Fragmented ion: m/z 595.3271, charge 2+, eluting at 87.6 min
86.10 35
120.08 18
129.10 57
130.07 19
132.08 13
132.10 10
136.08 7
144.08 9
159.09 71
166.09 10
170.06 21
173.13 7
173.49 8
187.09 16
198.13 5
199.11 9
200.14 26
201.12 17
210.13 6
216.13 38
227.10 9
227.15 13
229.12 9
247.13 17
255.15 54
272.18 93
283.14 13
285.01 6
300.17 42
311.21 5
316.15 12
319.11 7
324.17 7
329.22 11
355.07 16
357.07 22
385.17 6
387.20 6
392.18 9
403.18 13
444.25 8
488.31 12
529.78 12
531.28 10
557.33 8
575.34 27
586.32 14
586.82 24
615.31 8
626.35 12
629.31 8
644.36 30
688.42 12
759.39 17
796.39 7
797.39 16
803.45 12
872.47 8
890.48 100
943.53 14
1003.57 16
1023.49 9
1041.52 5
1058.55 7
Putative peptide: WLSDISKIDL
Certainty: near certain, 99%
Modifications: none | Formula: C55H88N12O17 | Calculated mass: 1188.6390 Da | Explained intensity: 58% | Cleavages seen: 8 of 9 | Protein match: Prolyl 3-hydroxylase OGFOD1 (OGFOD1, Q8N543) | Protein's organism: Homo sapiens | Observed mass: 1188.640 Da
Annotation: 86.10 imm(L/I); 132.10 y1; 159.09 imm(W); 173.13 internal LS-CO; 198.13 internal SK-H2O; 201.12 internal LS; 216.13 internal SK; 229.12 y2-H2O; 247.13 y2; 272.18 a2; 300.17 b2; 311.21 internal ISK-H2O; 316.15 internal LSD; 329.22 internal ISK; 387.20 b3; 403.18 internal SDIS; 444.25 internal DISK; 488.31 y4; 529.78 b9²⁺; 557.33 y5-H2O; 575.34 y5; 586.32 p-H2O²⁺; 586.82 p-NH3²⁺; 615.31 b5; 688.42 y6; 803.45 y7; 872.47 y8-H2O; 890.48 y8; 943.53 b8; 1003.57 y9; 1041.52 b9-NH3; 1058.55 b9

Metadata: This one is from Homo sapiens. Conditions of this sample: run type: fraction series; strain: SK-N-MC expressing HLA-A*02:01; material: cells; health: Ewing sarcoma; treatment: interferon gamma; dose: 100 IU/mL; time: 24 h; extract: HLA class I peptides (bb7.2 immunoprecipitation); fraction: 1. Was there a digestion step? No, the peptides were measured without protease treatment. For these measurements the instrument was Orbitrap Fusion and fragmentation was done by HCD.